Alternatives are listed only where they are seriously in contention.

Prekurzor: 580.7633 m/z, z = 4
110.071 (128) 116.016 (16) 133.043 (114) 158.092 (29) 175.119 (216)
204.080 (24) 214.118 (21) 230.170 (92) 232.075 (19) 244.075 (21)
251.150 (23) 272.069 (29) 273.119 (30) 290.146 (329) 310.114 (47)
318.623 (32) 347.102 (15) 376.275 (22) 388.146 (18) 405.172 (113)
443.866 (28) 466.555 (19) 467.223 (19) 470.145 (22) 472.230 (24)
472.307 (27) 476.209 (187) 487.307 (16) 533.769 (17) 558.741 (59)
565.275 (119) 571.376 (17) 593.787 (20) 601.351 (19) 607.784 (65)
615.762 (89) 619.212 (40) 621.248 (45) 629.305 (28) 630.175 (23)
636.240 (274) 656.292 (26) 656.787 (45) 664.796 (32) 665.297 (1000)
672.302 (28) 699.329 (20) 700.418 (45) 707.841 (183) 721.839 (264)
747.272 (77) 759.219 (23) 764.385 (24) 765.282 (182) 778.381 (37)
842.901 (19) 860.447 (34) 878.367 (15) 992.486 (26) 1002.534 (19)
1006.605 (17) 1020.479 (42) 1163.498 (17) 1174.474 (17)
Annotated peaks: 175.119 y1; 290.146 y2; 405.172 y3; 476.209 y4; 636.240 y5; 318.623 y5 2+; 765.282 y6; 878.367 y7; 1163.498 y10; 214.118 b2; 571.376 b3; 700.418 b4; 860.447 b5; 1020.479 b6; 607.784 b8 2+; 665.297 b9 2+; 443.866 b9 3+; 721.839 b10 2+; 778.381 b11 2+; 842.901 b12 2+; 158.092 y1-NH3; 273.119 y2-NH3; 388.146 y3-NH3; 619.212 y5-NH3; 747.272 y6-H2O; 656.292 b9-H2O 2+; 656.787 b9-NH3 2+; 992.486 a6; 204.080 int. C[Carbamidomethyl]A-CO; 232.075 int. C[Carbamidomethyl]A; 310.114 int. HGD; 347.102 int. C[Carbamidomethyl]AD; 470.145 int. C[Carbamidomethyl]HGD; 472.307 int. NK[TMT6plex]; 487.307 int. K[TMT6plex]E; 601.351 int. NK[TMT6plex]E; 110.071 H immonium; 133.043 C(cam) immonium; 230.170 whole tag
Leading candidate: VNK[TMT6plex]EC[Carbamidomethyl]C[Carbamidomethyl]HGDLLEC[Carbamidomethyl]ADDR
How sure: 0.99
PTMs: a TMT 6/10/11-plex tag on K3, carbamidomethylation on C5, carbamidomethylation on C6 and carbamidomethylation on C13 | Formula: C89[13C]4H151N28[15N]O34S3 | Calculated mass: 2319.0245 Da | Bonds covered: 15 of 16 | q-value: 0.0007 | Observed mass: 2319.024 Da | Stretches of unproven order: V1-N2

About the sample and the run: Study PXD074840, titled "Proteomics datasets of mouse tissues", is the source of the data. This sample is of Mus musculus origin. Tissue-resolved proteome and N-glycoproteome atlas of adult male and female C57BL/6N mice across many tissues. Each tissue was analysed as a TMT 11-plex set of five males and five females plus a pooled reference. Recorded for this sample: strain: C57BL/6N; sex: male and female mixed in TMT set. Protein cleavage by trypsin. MS instrument: Orbitrap Exploris 240 | fragmentation: HCD.